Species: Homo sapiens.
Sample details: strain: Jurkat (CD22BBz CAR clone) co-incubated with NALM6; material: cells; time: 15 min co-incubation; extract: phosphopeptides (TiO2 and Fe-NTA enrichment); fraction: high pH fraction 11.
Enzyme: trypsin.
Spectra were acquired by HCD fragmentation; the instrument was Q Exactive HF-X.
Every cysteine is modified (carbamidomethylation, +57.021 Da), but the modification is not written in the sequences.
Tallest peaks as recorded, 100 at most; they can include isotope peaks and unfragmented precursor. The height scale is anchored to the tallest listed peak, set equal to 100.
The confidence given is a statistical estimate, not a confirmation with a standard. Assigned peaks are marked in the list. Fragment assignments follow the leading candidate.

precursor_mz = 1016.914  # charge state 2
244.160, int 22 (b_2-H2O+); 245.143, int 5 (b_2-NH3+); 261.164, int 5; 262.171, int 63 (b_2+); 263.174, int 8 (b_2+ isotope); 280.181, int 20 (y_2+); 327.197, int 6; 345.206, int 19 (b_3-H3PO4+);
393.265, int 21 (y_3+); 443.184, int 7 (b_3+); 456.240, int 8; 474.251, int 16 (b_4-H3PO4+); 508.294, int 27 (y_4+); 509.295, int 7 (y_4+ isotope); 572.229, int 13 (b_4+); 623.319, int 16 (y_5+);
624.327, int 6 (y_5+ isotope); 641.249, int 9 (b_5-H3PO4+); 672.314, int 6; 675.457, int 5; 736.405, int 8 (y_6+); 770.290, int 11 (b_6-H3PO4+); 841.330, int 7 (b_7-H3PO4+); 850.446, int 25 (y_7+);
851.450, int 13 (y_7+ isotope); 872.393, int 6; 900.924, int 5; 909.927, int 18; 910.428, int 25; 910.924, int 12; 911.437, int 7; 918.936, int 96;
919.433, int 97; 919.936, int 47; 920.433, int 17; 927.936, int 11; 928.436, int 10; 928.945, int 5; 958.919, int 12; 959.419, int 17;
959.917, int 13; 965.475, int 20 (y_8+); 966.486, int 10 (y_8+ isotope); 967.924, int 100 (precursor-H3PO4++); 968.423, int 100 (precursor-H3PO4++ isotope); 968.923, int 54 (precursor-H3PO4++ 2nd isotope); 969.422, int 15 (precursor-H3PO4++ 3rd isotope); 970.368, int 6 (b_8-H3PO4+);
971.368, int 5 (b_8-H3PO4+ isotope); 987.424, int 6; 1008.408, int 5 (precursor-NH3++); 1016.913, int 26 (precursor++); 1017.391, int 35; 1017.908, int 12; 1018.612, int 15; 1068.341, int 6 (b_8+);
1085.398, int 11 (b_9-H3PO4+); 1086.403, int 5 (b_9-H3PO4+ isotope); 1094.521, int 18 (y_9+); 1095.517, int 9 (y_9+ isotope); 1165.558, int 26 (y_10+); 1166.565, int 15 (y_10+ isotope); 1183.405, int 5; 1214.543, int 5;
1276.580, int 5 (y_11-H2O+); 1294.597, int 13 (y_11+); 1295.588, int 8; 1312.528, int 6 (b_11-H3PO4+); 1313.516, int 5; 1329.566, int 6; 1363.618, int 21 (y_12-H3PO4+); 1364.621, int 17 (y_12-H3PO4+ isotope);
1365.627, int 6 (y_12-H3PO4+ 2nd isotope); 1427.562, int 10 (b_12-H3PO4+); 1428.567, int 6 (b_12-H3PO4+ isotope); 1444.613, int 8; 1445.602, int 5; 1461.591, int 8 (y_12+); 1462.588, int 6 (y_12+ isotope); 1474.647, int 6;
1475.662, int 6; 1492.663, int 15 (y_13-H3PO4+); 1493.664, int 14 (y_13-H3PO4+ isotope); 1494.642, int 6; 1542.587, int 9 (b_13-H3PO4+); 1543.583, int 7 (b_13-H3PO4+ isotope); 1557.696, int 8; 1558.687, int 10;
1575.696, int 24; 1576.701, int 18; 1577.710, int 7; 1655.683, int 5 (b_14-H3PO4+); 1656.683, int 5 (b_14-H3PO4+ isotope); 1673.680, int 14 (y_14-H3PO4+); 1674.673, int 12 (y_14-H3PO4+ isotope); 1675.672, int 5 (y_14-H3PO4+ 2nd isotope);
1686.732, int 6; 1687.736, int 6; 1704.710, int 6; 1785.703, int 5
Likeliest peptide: K[+4.0251]ET[+79.9663]ES[+79.9663]EAEDNLDDLEK[+4.0251] [0.99]
Mods: a SILAC label on K1, phosphorylation on T3, phosphorylation on S5 and a SILAC label on K16
Formula: C75H115[2H]8N19O42P2
Calculated monoisotopic mass: 2031.8050 Da
Intensity explained: 59%
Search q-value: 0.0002
Source protein: Serine/arginine repetitive matrix protein 1 (SRRM1, Q8IYB3)
Organism: Homo sapiens